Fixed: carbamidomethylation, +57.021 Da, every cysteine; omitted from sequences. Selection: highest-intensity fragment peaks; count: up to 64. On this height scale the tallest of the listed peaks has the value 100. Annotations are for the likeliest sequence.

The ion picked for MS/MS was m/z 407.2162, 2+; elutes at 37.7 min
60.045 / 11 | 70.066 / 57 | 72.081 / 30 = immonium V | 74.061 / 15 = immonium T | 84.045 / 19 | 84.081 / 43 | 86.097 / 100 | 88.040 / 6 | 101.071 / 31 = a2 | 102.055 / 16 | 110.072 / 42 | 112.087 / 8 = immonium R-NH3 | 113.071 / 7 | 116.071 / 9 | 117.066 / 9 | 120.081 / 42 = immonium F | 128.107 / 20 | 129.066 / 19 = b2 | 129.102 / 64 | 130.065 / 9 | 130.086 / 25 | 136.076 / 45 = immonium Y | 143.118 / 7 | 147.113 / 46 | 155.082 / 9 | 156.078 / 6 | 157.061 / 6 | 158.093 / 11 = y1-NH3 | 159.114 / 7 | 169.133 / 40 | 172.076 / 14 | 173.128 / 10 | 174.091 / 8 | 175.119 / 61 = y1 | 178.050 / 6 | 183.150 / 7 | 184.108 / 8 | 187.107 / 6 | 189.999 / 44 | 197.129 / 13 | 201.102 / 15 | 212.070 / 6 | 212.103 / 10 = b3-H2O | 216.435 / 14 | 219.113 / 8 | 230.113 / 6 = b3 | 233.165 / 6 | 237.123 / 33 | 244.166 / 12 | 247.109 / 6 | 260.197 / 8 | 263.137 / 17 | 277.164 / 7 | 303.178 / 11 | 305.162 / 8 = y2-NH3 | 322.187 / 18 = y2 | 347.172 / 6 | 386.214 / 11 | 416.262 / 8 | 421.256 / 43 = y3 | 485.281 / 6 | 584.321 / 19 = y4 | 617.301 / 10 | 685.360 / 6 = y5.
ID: GATYVFR
Confidence in the match: almost certain, 98%
Mods: none; Share of listed intensity explained: 30%; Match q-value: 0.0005; Order not shown by the fragments: G1-A2

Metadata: Material from Mus musculus was analysed. Sample conditions: strain: C57BL/6; material: jejunum enterocytes. For digestion, trypsin was used. The data were collected using HCD fragmentation.